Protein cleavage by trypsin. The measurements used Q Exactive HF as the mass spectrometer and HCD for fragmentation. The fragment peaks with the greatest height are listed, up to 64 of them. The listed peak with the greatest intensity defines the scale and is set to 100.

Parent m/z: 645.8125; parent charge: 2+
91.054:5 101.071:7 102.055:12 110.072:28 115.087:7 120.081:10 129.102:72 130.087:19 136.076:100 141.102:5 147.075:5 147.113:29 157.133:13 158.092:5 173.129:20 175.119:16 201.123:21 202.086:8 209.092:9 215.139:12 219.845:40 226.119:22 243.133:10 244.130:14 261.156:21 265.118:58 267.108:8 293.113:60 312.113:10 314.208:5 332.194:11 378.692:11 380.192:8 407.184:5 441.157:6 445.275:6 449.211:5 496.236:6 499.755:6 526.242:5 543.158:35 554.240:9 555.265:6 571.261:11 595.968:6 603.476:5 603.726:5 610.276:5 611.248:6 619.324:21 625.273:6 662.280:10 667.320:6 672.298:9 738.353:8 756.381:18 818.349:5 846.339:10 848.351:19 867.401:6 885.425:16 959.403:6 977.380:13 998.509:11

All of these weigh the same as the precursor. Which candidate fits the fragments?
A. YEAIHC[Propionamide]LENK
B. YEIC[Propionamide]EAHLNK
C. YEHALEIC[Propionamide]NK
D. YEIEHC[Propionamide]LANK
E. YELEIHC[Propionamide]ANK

D, YEIEHC[Propionamide]LANK.

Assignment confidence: strong, 90%
Peak assignments:
136.076 imm. Y
129.102 y1-H2O
293.113 b2
265.118 a2
147.113 y1
110.072 imm. H
261.156 y2
619.324 y5
130.087 y1-NH3
756.381 y6
885.425 y7
244.130 y2-NH3
102.055 imm. E
215.139 int(EI-CO)
332.194 y3
378.692 y6^2
998.509 y8
312.113 int(HC[Propionamide])
846.339 b6
243.133 int(EI)
554.240 int(IEHC[Propionamide])
672.298 b5
380.192 int(IEH)
267.108 int(EH)
441.157 int(EHC[Propionamide])
499.755 y8^2
445.275 y4
496.236 int(HC[Propionamide]LA)
818.349 a6